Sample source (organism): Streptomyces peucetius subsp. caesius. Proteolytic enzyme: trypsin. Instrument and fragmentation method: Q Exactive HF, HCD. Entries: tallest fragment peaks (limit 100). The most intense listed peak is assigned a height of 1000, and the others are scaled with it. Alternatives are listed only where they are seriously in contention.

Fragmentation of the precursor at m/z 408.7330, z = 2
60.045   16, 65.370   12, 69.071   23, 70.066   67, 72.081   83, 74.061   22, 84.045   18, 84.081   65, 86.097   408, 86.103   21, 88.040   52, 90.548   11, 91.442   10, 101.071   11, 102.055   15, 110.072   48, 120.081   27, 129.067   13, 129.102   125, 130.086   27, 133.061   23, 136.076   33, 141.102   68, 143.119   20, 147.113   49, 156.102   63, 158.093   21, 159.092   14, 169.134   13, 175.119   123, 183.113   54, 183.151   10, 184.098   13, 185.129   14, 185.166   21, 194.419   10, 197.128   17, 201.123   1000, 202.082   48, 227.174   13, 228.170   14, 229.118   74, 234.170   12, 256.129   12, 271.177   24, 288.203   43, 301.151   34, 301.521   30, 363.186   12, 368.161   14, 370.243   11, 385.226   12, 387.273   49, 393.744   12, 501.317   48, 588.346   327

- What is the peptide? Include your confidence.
  DISNVLR (prob. 98%)

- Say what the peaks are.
  60.05 = imm. S; 72.08 = imm. V; 86.10 = imm. L/I; 88.04 = a(1); 158.09 = y(1)-NH3; 175.12 = y(1); 201.12 = a(2); 202.08 = int SN; 229.12 = b(2); 271.18 = y(2)-NH3; 288.20 = y(2); 301.15 = int SNV; 370.24 = y(3)-NH3; 387.27 = y(3); 501.32 = y(4); 588.35 = y(5)

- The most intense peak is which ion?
  m/z 201.123 is labelled a(2), which refers to the first 2 residues (DI), charge 1+, minus CO.